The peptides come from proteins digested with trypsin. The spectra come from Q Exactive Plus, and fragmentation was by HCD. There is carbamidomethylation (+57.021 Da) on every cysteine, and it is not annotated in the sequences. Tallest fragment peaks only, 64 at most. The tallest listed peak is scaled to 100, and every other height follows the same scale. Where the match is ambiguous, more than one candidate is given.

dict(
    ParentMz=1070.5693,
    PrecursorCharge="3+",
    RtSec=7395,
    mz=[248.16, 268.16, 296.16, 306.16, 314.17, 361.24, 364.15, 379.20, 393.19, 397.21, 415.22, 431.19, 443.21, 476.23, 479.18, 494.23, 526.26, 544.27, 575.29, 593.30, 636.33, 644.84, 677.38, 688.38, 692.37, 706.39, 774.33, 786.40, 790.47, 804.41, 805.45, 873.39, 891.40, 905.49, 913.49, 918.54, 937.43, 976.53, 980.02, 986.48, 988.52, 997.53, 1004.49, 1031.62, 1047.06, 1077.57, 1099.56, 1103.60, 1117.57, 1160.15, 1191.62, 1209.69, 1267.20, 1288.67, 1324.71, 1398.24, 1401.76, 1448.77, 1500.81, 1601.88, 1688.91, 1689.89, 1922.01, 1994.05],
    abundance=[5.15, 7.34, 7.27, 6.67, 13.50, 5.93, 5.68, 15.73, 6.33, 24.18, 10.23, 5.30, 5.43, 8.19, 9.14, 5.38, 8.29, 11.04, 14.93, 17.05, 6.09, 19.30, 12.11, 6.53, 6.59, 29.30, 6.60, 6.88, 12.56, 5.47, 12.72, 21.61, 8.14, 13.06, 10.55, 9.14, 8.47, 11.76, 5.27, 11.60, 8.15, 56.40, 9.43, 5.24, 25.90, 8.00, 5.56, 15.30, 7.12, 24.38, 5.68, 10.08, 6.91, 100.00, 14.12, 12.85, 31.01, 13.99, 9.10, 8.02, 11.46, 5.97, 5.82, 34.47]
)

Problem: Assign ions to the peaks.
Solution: {"y12": 1288.67, "y19++": 997.53, "y19": 1994.05, "y13": 1401.76, "y20++": 1047.06, "y22++": 1160.15, "b4-H2O": 397.21, "b8-H2O": 873.39, "y12++": 644.84, "PAHSTV internal": 593.30, "y21++": 1103.60, "y25++": 1324.71, "y27++": 1448.77, "b3": 314.17, "y8": 905.49, "y26++": 1398.24, "y7": 790.47, "y6": 677.38, "y9": 976.53, "b9-H2O": 986.48, "y16": 1688.91, "b5-H2O": 544.27, "y17++": 913.49, "b4": 415.22, "y23++": 1209.69, "b9": 1004.49, "TFDD internal": 479.18, "y14": 1500.81, "y19-H2O++": 988.52, "b8": 891.40, "y15": 1601.88, "y10": 1077.57, "VPA internal": 268.16, "b3-H2O": 296.16, "b10": 1117.57, "y24++": 1267.20, "PAH internal": 306.16, "b7-H2O": 774.33, "y13-H2O++": 692.37, "PAHS internal": 393.19, "y12-NH3++": 636.33, "y3": 361.24, "b18": 1922.01, "TFD internal": 364.15, "y11": 1191.62, "b10-H2O": 1099.56, "DDVL internal": 443.21, "PAHST internal": 494.23, "y2": 248.16}

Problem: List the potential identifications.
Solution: EALTFDDVLLVPAHSTVLPNTADLSTQLTK
Probability correct: 0.99

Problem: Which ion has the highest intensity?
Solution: For m/z 1288.67, the assignment is y12: the last 12 residues (PNTADLSTQLTK), charge 1+.

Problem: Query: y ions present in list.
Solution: y2, y3, y6, y7, y8, y9, y10, y11, y12, y13, y14, y15, y16, y17, y19, y20, y21, y22, y23, y24, y25, y26 and y27.

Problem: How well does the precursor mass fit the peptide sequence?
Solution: A theoretical m/z of 1070.5695 puts the error at -0.2 ppm.

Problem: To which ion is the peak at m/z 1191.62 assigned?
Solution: Ion y11 is the peak at m/z 1191.62: the last 11 residues (NTADLSTQLTK), charge 1+.